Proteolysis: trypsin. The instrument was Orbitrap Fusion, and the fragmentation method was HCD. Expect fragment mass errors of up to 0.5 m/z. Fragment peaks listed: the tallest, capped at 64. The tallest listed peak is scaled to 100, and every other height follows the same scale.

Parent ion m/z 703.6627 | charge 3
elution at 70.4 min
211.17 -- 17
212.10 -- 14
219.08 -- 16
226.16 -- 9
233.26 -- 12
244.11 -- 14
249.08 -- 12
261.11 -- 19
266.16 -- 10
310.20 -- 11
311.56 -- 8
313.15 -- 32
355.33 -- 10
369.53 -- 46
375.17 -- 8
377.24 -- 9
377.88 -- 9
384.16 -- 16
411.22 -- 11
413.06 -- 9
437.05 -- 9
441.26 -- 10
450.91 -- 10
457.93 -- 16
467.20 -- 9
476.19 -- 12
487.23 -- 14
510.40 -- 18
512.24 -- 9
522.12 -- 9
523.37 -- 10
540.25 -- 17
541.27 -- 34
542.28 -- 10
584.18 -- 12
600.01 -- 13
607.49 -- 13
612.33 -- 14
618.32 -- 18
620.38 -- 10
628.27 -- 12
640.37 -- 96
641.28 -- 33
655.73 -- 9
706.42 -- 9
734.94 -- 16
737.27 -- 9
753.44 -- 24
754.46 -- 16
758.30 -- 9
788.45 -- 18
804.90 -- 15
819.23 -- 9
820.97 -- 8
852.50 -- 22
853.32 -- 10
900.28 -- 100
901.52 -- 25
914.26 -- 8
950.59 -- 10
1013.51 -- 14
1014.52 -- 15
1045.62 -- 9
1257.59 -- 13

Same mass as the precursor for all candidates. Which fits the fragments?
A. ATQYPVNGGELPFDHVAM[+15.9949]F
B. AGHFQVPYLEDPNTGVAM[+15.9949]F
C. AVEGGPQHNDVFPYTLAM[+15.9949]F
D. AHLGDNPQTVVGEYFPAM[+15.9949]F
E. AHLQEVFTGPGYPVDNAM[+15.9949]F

B, namely AGHFQVPYLEDPNTGVAM[+15.9949]F. Totals of matched b and y ions: 6 for A, 15 for B, 2 for C, 3 for D and 4 for E.

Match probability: 99%
Interpreted peaks: b3 = 266.16; y2 = 313.15; b7++ = 369.53; y3 = 384.16; b8++ = 450.91; y5 = 540.25; b5 = 541.27; b5 M+1 = 542.28; a6 = 612.33; b11-H2O++ = 620.38; b6 = 640.37; y6 = 641.28; b13++ = 734.94; b7 or y7-H2O = 737.27; b15-H2O++ = 804.90; y8 = 852.50; y8 M+1 = 853.32; b8 = 900.28; b9 = 1013.51; b11 = 1257.59